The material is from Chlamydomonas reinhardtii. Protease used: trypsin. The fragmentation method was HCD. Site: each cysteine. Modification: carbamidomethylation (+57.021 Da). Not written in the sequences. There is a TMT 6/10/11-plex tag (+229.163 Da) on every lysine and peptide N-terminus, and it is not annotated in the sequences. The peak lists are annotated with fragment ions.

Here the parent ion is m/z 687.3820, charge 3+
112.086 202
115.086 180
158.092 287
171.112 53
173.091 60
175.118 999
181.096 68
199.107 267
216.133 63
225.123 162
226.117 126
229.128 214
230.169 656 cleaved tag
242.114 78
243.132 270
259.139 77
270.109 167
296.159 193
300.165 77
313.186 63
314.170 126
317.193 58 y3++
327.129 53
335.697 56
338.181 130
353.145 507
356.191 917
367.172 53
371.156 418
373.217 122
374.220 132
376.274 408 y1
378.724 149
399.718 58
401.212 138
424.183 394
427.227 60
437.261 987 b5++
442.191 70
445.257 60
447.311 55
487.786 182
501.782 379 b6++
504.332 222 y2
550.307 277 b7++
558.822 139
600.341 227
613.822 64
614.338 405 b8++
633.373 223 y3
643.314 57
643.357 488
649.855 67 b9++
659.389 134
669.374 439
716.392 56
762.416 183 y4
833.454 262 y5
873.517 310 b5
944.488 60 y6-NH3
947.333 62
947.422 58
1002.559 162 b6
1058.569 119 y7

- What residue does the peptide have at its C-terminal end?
  It is lysine (K).

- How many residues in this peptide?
  13 amino acid residues.

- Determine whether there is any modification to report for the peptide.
  Modifications to report: none.

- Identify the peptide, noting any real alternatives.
  KGGGDEPQAEEQK [secure, 99%]